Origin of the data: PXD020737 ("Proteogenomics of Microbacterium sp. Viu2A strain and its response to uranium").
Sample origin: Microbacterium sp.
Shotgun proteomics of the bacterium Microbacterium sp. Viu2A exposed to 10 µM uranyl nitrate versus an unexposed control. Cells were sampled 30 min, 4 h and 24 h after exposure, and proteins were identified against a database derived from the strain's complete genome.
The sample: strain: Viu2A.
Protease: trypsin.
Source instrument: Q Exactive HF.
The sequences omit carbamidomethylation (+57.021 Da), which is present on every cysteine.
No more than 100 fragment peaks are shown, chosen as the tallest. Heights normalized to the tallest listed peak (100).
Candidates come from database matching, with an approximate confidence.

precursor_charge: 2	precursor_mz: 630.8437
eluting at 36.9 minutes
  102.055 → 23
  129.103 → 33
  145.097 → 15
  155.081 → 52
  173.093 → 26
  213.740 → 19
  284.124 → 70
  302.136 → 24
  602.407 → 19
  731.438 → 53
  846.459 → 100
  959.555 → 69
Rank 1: ATEIDESIRVK [0.99]
Modified residues: none; Chemical formula: C53H93N15O20; Calculated monoisotopic mass: 1259.6721 Da; Error: +0.6 ppm; Share of listed intensity explained: 96%; Neutral mass: 1259.673 Da; Order taken from the database: A1-T2, S7-K11
Labelled peaks: imm. E 102.06 | y(1)-H2O 129.10 | a(2) 145.10 | b(2)-H2O 155.08 | b(2) 173.09 | b(3)-H2O 284.12 | b(3) 302.14 | y(5) 602.41 | y(6) 731.44 | y(7) 846.46 | y(8) 959.56